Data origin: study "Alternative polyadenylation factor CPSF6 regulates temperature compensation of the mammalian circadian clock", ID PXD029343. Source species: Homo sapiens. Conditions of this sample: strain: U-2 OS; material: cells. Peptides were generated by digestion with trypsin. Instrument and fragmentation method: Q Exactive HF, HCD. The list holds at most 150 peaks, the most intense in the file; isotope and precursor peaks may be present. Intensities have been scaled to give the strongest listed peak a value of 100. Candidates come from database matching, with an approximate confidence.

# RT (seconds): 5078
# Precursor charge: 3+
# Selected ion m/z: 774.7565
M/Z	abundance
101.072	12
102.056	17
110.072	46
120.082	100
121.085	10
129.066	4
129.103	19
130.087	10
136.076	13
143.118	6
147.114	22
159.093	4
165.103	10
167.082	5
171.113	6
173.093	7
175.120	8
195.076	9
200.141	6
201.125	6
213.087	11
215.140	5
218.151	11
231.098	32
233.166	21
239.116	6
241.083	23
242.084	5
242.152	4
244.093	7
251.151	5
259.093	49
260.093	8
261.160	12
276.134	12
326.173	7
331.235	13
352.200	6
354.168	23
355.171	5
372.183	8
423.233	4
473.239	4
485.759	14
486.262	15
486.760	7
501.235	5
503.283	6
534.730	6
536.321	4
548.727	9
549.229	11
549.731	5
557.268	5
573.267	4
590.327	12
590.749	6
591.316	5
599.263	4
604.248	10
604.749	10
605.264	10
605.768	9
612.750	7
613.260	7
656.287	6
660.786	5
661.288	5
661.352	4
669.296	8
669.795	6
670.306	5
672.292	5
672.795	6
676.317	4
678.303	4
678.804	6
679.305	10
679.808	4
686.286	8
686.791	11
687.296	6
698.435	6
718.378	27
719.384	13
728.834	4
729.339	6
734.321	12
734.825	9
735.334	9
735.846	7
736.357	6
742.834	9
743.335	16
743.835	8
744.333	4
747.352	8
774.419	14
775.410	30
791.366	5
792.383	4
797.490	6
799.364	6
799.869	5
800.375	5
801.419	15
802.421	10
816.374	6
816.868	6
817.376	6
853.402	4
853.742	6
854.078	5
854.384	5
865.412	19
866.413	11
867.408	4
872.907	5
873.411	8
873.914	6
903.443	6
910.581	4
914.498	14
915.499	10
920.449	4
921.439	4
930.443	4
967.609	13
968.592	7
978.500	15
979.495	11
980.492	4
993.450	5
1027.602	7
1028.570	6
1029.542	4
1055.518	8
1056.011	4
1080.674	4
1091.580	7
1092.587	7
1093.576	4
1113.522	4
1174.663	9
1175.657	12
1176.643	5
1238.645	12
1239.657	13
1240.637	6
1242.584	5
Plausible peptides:
  TALHLATEM(ox)EELGLVTHLVTK | high
Chemical formula: C102H172N26O33S | Error: +7.6 ppm | Intensity explained: 12% | Bonds covered: 10 of 20 | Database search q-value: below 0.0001 | Taxon: Homo sapiens | Precursor neutral mass: 2321.248 Da | Order taken from the database: T1-A2, L3-H4, A6-E10, T16-T20
Labelled peaks: 110.07 immonium H; 147.11 y1; 129.10 y1-H2O; 102.06 immonium E; 967.61 y9; 130.09 y1-NH3; 173.09 b2; 698.44 y6; 797.49 y7; 1242.58 b11; 557.27 b10 2+; 536.32 b5; 423.23 b4; 1113.52 b10; 910.58 y8; 1080.67 y10
Probable second peptide in the scan: EELFQGDAFHQSDTHIFIIM(ox)GASGDLAK (4+, m/z 774.13): 218.15 y2; 259.09 b2; 331.24 y3; 503.28 y5; 661.35 y7; 718.38 y8; 865.41 y9; 978.50 y10; 1091.58 y11; 1238.65 y12